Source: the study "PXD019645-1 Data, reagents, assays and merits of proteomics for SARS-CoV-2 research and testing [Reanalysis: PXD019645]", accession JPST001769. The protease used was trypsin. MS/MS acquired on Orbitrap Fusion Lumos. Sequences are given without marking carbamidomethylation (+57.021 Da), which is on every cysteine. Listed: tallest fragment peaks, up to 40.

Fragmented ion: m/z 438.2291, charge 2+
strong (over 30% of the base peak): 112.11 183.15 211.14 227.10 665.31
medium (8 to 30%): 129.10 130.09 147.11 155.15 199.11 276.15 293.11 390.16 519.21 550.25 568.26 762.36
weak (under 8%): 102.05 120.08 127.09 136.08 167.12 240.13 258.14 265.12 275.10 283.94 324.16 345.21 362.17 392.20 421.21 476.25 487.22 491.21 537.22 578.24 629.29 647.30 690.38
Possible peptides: {"LPPEYEK": "secure, 99%"}
Modified residues: none
Formula: C41H62N8O13
Calculated monoisotopic mass: 874.4436 Da
Cleavages seen: 5 of 6
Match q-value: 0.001
Order not shown by the fragments: E4-Y5
Identified fragments: 102.05 imm E, 129.10 y_1-H2O, 130.09 y_1-NH3, 136.08 imm Y, 147.11 y_1, 183.15 a_2, 199.11 internal-PE-CO, 211.14 b_2, 227.10 internal-PE, 258.14 y_2-H2O, 265.12 internal-EY-CO, 275.10 internal-EY-H2O, 276.15 y_2, 293.11 internal-EY, 324.16 y_5-H2O++, 390.16 internal-PEY, 421.21 y_3-H2O, 487.22 internal-PPEY, 519.21 internal-PEYE, 550.25 y_4-H2O, 568.26 y_4, 647.30 y_5-H2O, 665.31 y_5, 762.36 y_6